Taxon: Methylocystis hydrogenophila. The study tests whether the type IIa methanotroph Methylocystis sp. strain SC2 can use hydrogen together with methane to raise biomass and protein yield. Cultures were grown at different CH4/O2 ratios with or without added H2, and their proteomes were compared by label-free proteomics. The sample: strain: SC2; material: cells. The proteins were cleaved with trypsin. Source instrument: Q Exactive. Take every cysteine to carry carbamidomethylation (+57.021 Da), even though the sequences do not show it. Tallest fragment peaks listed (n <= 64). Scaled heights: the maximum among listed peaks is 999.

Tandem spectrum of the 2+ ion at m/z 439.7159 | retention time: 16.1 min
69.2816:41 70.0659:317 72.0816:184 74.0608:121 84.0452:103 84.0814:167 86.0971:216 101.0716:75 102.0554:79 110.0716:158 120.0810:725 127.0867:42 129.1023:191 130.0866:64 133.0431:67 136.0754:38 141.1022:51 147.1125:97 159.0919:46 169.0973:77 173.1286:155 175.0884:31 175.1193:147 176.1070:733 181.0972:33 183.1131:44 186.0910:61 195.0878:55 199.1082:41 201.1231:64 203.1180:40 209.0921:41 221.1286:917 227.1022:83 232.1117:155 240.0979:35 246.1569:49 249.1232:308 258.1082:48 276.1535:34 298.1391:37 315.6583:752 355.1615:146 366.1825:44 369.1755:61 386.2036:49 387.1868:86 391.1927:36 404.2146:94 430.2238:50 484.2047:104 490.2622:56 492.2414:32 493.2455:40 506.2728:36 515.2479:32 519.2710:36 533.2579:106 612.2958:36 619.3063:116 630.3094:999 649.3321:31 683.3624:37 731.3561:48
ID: FTPEQEK
Match confidence: very strong
PTMs: none
Elemental formula: C39H59N9O14
Explained intensity: 66%
Bonds covered: 6 of 6
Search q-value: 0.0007
Neutral mass: 877.417 Da
Residues whose order the peaks leave open: none
Peak identities: 70.07 is Imm-P, 74.06 is Imm-T, 84.05 is Imm-E-H2O, 84.08 is Imm-K-NH3, 101.07 is Imm-Q, 102.06 is Imm-E, 120.08 is Imm-F, 129.10 is y1-H2O, 130.09 is y1-NH3, 147.11 is y1, 181.10 is internal TP-H2O, 199.11 is internal TP, 209.09 is internal PE-H2O, 221.13 is a2, 227.10 is internal PE, 240.10 is internal EQ-H2O, 249.12 is b2, 258.11 is internal EQ, 276.15 is y2, 315.66 is y5++, 355.16 is internal PEQ, 366.18 is y6++, 386.20 is y3-H2O, 387.19 is y3-NH3, 404.21 is y3, 484.20 is internal PEQE, 515.25 is y4-H2O, 533.26 is y4, 612.30 is y5-H2O, 630.31 is y5, 731.36 is y6